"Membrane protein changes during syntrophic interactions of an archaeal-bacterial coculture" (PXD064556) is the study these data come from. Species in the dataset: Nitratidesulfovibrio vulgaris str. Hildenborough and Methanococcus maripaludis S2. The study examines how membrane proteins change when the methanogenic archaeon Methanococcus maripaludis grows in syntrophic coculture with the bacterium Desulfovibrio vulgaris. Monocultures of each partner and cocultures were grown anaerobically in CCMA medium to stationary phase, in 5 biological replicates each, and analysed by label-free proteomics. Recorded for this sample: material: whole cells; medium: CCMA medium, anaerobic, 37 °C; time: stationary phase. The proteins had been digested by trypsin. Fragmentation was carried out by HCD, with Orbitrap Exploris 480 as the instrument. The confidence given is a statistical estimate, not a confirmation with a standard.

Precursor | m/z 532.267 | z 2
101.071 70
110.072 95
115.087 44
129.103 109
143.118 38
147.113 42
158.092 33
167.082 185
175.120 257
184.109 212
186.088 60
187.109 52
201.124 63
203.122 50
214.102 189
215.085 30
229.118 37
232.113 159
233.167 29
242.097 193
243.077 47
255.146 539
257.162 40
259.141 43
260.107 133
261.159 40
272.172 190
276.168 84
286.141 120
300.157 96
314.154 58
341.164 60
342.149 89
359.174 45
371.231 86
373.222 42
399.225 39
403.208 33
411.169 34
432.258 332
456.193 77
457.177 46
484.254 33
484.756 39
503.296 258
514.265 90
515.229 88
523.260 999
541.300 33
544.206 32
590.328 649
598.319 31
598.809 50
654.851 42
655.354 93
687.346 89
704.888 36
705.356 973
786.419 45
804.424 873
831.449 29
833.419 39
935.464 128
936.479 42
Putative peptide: QMVDSAGVTR (secure, 99%)
PTMs: none; Formula: C42H74N14O16S; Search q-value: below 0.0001; Protein's organism: Nitratidesulfovibrio vulgaris; Precursor neutral mass: 1062.519 Da; Order not shown by the fragments: G7-V8
Identified fragments:
101.071  a1
158.092  y1-17
175.120  y1
201.124  internal VT
232.113  a2
242.097  b2-18
259.141  y2-17
260.107  b2
276.168  y2
341.164  b3-18
342.149  b3-17
359.174  b3
432.258  y4
456.193  b4-18
457.177  b4-17
503.296  y5
523.260  p-18(2+)
544.206  b5-17
590.328  y6
687.346  y7-18
705.356  y7
786.419  y8-18
804.424  y8
935.464  y9